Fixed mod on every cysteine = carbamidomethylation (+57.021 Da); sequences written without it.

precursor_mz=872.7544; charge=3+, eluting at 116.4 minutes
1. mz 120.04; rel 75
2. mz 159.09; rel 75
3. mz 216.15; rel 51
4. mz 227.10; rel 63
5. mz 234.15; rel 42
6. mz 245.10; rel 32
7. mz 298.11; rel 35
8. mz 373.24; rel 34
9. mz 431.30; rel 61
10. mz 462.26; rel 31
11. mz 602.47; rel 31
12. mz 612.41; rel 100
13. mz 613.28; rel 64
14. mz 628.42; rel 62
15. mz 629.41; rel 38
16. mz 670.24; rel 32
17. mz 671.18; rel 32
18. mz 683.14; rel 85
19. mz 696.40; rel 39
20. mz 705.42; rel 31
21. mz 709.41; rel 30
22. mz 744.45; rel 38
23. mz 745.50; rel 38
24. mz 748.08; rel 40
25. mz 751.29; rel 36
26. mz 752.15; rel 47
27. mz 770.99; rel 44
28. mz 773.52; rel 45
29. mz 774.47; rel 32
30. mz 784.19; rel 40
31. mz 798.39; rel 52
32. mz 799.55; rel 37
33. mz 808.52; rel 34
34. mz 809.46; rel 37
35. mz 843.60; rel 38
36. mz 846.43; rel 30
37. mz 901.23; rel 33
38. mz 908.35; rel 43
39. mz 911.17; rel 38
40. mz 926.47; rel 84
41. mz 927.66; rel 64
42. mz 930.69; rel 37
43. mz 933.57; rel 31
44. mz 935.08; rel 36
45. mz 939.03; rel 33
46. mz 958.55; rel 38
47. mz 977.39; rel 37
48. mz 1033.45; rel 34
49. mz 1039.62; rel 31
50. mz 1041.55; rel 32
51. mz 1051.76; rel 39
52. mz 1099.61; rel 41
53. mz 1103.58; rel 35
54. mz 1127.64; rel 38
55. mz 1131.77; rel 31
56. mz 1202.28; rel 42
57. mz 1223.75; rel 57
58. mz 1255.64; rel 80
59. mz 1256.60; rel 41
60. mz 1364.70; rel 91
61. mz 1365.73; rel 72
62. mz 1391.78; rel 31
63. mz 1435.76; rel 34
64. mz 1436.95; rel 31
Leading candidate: NTFVGTPFWMAPEVIQQSAYDSK (confidence 99%)
Modifications: none; Formula: C120H174N28O36S; Precursor mass error: +1.8 ppm; Matched intensity: 32%; Backbone bonds with an ion: 11 of 22; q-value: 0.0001; Source protein: Serine/threonine-protein kinase 26 (STK26, Q9P289); Position in protein: 177-199; Neutral mass: 2615.241 Da
Fragment matches: 120.04 -> imm. F, 159.09 -> imm. W, 216.15 -> b_2, 234.15 -> y_2, 462.26 -> b_4, 670.24 -> y_6, 683.14 -> y_12(2+), 784.19 -> y_14(2+), 798.39 -> y_7, 926.47 -> y_8, 927.66 -> y_8 isotope, 1039.62 -> y_9, 1127.64 -> y_20(2+), 1364.70 -> y_12, 1365.73 -> y_12 isotope, 1435.76 -> y_13, 1436.95 -> y_13 isotope

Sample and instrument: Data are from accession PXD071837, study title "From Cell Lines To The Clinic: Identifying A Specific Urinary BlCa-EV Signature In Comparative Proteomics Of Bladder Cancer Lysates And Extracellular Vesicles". The sample originates from Homo sapiens. Digestion enzyme: trypsin. Precursors were fragmented using HCD; instrument: Orbitrap Eclipse. Fragment tolerance: 0.5 m/z.